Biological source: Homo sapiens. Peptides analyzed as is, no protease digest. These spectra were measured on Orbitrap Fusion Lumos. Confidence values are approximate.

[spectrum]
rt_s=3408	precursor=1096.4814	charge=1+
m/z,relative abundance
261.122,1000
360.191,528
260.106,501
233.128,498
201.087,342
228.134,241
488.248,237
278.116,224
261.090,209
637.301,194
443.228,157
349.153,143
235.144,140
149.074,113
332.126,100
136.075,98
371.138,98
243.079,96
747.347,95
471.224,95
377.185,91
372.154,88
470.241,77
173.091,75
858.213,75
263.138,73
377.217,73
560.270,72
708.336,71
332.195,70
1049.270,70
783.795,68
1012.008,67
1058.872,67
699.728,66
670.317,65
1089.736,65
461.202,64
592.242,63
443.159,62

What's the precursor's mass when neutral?
1095.474 Da, which is the difference m/z − 1.00728 multiplied by 1.

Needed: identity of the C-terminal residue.
M, methionine.

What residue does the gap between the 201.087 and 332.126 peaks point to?
For a gap of 131.039, the match is methionine (M), with residue mass 131.040.

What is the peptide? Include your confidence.
- AEMQPYVQM (confident)

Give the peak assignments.
Y immonium (136.075), a2 (173.091), b2 (201.087), y2-H2O (260.106), y2 (278.116), b3 (332.126), y3 (377.185), b4-NH3 (443.159), y5 (637.301)

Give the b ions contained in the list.
b2 and b3.

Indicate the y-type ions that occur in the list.
y2, y3 and y5.

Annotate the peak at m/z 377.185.
The identity of the m/z 377.185 peak is y3: the last 3 residues (VQM), charge 1+.